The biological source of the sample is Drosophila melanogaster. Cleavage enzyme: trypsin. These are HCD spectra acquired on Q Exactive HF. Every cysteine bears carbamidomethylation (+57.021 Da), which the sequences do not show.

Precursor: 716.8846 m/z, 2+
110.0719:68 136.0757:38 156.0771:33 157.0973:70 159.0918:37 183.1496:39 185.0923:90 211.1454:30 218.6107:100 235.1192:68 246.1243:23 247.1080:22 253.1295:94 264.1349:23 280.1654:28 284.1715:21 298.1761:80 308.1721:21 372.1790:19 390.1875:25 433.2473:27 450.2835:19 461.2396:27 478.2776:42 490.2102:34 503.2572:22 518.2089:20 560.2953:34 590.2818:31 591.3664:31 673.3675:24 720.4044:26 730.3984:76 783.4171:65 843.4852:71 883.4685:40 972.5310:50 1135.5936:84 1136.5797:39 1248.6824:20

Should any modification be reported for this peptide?
No, nothing to report.

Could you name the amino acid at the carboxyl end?
Histidine, i.e. H.

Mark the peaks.
156.0771 y1+ +H | 253.1295 y2+ +P | 390.1875 y3+ +H | 560.2953 y5+ +GL | 730.3984 y7+ +GL | 843.4852 y8+ +L | 972.5310 y9+ +E | 1135.5936 y10+ +Y | 1248.6824 y11+ +I | 185.0923 b2+ +SP | 298.1761 b3+ +I | 461.2396 b4+ +Y | 590.2818 b5+ +E | 235.1192 y2-H2O+ | 372.1790 y3-H2O+ | 280.1654 b3-H2O+ | 157.0973 a2+ | 433.2473 a4+ | 183.1496 PI-CO internal | 211.1454 PI internal | 308.1721 GLH internal | 110.0719 H immonium | 136.0757 Y immonium

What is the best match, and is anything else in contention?
SPIYELGLGLHPH 99%

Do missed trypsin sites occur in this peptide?
Missed cleavages: none.

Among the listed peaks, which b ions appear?
b2, b3, b4 and b5.

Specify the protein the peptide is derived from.
Heat shock protein 26 (Hsp26, P02517), residues 18 to 30.